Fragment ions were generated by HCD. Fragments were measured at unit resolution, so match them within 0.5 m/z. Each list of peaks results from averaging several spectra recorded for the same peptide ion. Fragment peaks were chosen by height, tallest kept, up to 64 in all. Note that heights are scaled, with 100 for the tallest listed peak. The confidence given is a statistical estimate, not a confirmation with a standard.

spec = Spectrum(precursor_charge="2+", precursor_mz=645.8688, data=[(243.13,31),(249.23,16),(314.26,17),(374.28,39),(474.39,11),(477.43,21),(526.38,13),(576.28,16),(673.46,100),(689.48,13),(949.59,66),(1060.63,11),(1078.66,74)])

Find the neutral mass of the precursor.
Computed: 1289.723 Da. Method: (m/z − 1.00728) × 2.

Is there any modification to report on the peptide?
None to report.

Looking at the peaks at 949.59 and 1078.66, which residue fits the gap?
Gap: 129.07 | Match: glutamate (E) | Residue mass: 129.04

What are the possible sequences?
VLEYIAEVINK
Conf.: 0.99
Other contenders: n/a

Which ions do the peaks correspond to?
y6 at 673.46; y9 at 1078.66; y8 at 949.59; y3 at 374.28; y2-H2O at 243.13; a4 at 477.43; a3 at 314.26; b6 at 689.48; y9-H2O at 1060.63